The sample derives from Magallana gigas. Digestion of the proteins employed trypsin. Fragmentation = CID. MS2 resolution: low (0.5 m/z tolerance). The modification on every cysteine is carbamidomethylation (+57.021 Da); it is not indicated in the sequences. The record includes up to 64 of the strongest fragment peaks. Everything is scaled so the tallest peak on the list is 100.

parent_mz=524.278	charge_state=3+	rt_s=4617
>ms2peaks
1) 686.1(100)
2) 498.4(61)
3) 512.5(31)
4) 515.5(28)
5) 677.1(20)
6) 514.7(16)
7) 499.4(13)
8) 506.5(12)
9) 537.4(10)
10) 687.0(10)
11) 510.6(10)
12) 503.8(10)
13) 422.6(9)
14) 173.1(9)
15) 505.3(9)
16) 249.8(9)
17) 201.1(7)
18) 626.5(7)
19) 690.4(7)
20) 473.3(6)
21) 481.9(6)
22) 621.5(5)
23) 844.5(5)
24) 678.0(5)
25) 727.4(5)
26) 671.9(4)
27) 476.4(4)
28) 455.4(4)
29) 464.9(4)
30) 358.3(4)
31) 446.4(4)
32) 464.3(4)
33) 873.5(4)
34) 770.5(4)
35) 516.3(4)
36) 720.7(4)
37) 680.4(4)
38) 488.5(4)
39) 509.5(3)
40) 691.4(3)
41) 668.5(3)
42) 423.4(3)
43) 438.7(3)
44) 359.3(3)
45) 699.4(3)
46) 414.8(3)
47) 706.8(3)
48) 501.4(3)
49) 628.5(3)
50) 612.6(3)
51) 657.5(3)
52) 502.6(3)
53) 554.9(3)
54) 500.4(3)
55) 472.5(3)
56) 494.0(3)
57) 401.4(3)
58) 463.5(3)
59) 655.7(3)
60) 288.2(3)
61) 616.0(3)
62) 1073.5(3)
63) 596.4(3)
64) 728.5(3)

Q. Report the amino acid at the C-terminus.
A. Arginine, i.e. R.

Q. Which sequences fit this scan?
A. SIEEHFTTQPLIR
Estimated confidence: 0.99
Alternative assignments: n/a

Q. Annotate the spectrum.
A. 288.2 y2 | 401.4 y3 | 498.4 y4 | 249.8 y4 2+ | 626.5 y5 | 727.4 y6 | 488.5 y8 2+ | 621.5 y10 2+ | 686.1 y11 2+ | 201.1 b2 | 596.4 b5 | 844.5 b7 | 422.6 b7 2+ | 473.3 b8 2+ | 1073.5 b9 | 537.4 b9 2+ | 677.1 y11-H2O 2+ | 173.1 a2 | 499.4 y4 13C | 728.5 y6 13C

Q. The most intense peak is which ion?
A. Peak m/z 686.1 -> y11 2+: the last 11 residues (EEHFTTQPLIR), charge 2+.

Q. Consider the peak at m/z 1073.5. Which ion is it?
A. The peak at m/z 1073.5 is the ion b9, which here means the first 9 residues (SIEEHFTTQ), charge 1+.